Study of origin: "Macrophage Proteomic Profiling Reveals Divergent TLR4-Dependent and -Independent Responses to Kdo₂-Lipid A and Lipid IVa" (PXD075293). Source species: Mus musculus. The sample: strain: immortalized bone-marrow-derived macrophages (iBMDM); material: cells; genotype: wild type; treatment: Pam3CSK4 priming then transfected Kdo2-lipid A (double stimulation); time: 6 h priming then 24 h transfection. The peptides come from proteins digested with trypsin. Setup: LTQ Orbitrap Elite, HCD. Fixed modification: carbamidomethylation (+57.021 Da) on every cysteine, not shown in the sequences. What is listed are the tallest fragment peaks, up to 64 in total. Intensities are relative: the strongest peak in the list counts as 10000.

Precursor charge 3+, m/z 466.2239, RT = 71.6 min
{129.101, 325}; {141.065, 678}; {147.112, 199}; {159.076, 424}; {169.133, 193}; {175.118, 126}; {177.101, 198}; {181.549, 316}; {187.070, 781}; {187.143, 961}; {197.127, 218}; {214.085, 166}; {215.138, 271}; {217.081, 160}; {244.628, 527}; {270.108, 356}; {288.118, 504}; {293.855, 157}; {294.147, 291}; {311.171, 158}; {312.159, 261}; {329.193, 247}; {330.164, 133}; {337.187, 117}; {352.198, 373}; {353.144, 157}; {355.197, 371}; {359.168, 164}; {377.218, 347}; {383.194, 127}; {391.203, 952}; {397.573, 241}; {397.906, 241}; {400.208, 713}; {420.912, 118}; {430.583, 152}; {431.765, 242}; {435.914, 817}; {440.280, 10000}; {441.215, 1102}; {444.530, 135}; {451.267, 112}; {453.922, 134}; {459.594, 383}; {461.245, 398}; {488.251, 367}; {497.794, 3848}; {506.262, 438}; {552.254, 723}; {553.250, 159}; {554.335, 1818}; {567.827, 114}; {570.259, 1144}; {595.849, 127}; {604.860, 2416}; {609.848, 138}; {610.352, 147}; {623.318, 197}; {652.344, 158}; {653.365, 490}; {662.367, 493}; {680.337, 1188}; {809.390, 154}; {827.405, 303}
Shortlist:
* TLHVGDGFEFM[+15.9949]K, probability 0.99
Mods: oxidation on M11
Precursor error: +0.4 ppm
Explained intensity: 23%
Cleavages seen: 9 of 11
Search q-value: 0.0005
Organism: Mus musculus
Precursor neutral mass: 1395.650 Da
Cleavage: one end was not made by the enzyme
Residues whose order the peaks leave open: T1-L2, G5-D6
Fragment annotation:
b7	680.337
y4	570.259
y3	441.215
a2	187.143
b10^2+	552.254
y4-CH4SO	506.262
b3	352.198
y3-CH4SO	377.218
y1-H2O	129.101
b8	827.405
y2	294.147
b2	215.138
b6^2+	312.159
b2-H2O	197.127
y1	147.112
b6	623.318
y5^2+	359.168
a7	652.344
b8-H2O	809.390
b4	451.267